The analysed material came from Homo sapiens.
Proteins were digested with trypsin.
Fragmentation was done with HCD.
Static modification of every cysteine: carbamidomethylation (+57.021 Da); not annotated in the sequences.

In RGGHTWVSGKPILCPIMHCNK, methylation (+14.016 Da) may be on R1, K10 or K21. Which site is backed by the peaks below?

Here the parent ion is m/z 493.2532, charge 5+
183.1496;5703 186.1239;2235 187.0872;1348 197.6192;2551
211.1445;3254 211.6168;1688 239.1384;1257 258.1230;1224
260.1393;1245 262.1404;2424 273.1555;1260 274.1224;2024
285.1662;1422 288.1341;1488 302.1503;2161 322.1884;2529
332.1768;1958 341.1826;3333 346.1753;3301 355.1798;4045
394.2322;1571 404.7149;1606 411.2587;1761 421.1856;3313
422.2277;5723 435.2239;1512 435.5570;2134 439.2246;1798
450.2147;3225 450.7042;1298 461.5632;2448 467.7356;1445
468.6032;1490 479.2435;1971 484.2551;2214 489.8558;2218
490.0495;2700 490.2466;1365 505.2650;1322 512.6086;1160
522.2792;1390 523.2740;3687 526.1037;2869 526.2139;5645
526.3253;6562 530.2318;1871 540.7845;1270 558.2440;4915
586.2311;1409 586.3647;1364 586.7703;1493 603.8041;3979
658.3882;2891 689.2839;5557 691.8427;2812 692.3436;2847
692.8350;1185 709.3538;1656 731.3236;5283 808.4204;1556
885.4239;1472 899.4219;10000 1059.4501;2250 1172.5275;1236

The ion evidence from b6^2 at 355.1798, b4 at 422.2277 and b5 at 523.2740 matches a modified R1 and not a modification on K10. The signal assigned to b4 at 422.2277, y5 at 689.2839 and y7 at 899.4219 is compatible with R1 and not with K21. The peptide is R(+14.02)GGHTWVSGKPILCPIMHCNK, with the modification on R1.

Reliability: 99%
Assigned peaks: [(183.1496, "internal-PI-CO"), (186.1239, "internal-GK"), (211.1445, "internal-PI"), (211.6168, "b4^2"), (260.1393, "internal-TW-CO"), (262.1404, "b5^2"), (273.1555, "internal-SGK"), (274.1224, "internal-LC"), (285.1662, "b3"), (288.1341, "internal-TW"), (346.1753, "b6-H2O^2"), (355.1798, "b6^2"), (394.2322, "a4"), (404.7149, "b7^2"), (421.1856, "y3"), (422.2277, "b4"), (439.2246, "b8-H2O^2"), (450.2147, "y7^2"), (461.5632, "y11^3"), (467.7356, "b9-H2O^2"), (468.6032, "b13^3"), (479.2435, "internal-PIMH"), (484.2551, "internal-PILC"), (505.2650, "b5-H2O"), (523.2740, "b5"), (530.2318, "y8^2"), (540.7845, "b10^2"), (558.2440, "y4"), (586.7703, "y9^2"), (689.2839, "y5"), (691.8427, "y11^2"), (692.3436, "y11^2+i"), (709.3538, "b6"), (808.4204, "b7"), (899.4219, "y7"), (1059.4501, "y8"), (1172.5275, "y9")]